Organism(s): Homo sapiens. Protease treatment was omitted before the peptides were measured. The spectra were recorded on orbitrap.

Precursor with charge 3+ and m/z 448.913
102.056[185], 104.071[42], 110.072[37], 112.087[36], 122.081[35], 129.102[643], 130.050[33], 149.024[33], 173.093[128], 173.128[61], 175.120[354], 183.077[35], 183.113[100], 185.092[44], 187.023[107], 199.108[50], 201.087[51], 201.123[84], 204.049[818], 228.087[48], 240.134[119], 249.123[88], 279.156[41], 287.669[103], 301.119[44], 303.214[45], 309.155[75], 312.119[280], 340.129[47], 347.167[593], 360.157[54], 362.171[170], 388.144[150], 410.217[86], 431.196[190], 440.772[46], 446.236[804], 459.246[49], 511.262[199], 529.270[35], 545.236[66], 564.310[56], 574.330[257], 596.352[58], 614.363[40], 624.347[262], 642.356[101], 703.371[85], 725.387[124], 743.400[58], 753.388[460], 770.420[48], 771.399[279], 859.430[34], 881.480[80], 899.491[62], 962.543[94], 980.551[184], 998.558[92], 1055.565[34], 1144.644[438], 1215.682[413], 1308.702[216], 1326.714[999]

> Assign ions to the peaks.
y1 (175.120), y3 (347.167), y4 (446.236), y5 (574.330), y5^2 (287.669), y6 (703.371), y10 (1144.644), y11 (1215.682), b2 (201.087), b5 (529.270), b6 (642.356), b7 (771.399), b8 (899.491), b9 (998.558), y5-NH3^2 (279.156), y10-NH3^2 (564.310), b2-H2O (183.077), b4-H2O (410.217), b5-H2O (511.262), b6-H2O (624.347), b7-H2O (753.388), b8-H2O (881.480), b9-H2O (980.551), a1 (102.056), a2 (173.093), a6 (614.363), a7 (743.400), immonium R-NH3 (112.087)

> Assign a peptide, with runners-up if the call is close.
  EAARTLEKVGDR | 99%

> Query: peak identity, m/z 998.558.
Ion: b9. m/z: 998.558. Corresponds to the first 9 residues (EAARTLEKV), charge 1+.

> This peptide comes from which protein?
Sterol regulatory element-binding protein 2 (SREBF2, Q12772), residues 1108 to 1119.